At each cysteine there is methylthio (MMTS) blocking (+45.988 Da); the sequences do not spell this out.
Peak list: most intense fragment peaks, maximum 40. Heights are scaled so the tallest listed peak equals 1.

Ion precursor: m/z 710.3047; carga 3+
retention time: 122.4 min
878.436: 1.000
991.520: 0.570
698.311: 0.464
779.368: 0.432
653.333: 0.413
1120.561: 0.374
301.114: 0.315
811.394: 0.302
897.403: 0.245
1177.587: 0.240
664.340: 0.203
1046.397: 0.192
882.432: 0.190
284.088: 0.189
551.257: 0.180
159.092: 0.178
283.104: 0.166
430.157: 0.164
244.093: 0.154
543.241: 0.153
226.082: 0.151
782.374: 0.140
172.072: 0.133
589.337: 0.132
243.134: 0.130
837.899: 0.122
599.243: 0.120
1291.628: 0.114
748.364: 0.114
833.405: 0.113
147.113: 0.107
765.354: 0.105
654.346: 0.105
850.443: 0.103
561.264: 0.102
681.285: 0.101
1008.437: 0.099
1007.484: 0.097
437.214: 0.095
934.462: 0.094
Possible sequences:
- QAHLCVLASNCDEPM[Oxidation]YVK: 0.99
Mods: oxidation on M15 | Chemical formula: C88H141N23O28S5 | Intensity explained: 31% | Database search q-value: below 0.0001 | From protein: Small ribosomal subunit protein eS12 (Rps12, P63323) | Residues: 46-63 | Protein's organism: Mus musculus | Neutral mass: 2127.892 Da | Residues whose order the peaks leave open: Q1-C5, S9-N10, P14-V17
Ion assignments: 147.113 is y1, 589.337 is y5-CH4SO, 599.243 is b5, 653.333 is y5, 681.285 is b6-NH3, 698.311 is b6, 765.354 is y6-NH3, 782.374 is y6, 811.394 is b7, 833.405 is y7-CH4SO, 882.432 is b8, 897.403 is y7, 1046.397 is y8

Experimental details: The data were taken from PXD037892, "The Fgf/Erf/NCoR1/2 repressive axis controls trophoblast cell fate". The analysed material came from Mus musculus. Sample conditions: strain: TSGFP trophoblast stem cell line; material: trophoblast stem cells; genotype: Tbl1x-3xFlag overexpression; treatment: PD0325901; dose: 3 µM; extract: anti-FLAG co-immunoprecipitation of nuclear extract, on-bead digest; method: Orbitrap Fusion Lumos. The proteins underwent trypsin digestion. Fragmented by HCD.